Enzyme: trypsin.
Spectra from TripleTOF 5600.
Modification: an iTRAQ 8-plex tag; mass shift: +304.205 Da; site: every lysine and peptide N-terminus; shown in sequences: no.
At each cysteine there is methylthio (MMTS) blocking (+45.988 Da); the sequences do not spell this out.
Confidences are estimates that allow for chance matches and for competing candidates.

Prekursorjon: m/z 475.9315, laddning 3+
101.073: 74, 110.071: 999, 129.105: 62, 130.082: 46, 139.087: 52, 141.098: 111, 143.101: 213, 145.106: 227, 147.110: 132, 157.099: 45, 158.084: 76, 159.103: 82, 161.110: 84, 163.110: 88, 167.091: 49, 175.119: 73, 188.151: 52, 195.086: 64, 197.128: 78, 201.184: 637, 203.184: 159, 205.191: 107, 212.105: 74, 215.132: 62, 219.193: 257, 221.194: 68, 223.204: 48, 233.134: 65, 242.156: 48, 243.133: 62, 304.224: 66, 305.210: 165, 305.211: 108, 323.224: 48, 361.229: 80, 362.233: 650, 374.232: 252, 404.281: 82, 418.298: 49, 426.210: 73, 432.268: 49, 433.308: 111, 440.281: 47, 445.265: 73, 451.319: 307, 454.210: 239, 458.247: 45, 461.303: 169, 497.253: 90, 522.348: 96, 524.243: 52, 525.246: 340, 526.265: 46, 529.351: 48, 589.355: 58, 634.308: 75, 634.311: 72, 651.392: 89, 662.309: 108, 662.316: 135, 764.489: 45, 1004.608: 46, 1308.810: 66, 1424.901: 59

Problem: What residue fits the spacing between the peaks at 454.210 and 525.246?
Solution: The observed gap, 71.036, agrees with the residue mass of alanine (A), 71.037.

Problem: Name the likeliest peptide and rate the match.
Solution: CAHIEAK
Posterior probability: 0.98

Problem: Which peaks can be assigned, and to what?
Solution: Imm-H 110.07; b2 525.25; y1 451.32; y4-NH3(2+) 374.23; b1 454.21; y1-H2O 433.31; tag ion 305.21; b3 662.31; y2 522.35; a2 497.25; y3 651.39; a1 426.21; a3 634.31; y4 764.49

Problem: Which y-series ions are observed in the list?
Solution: y1, y2, y3 and y4.

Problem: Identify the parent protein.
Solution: Nucleosome assembly protein 1-like 4 (NAP1L4, Q99733), residues 77 to 83.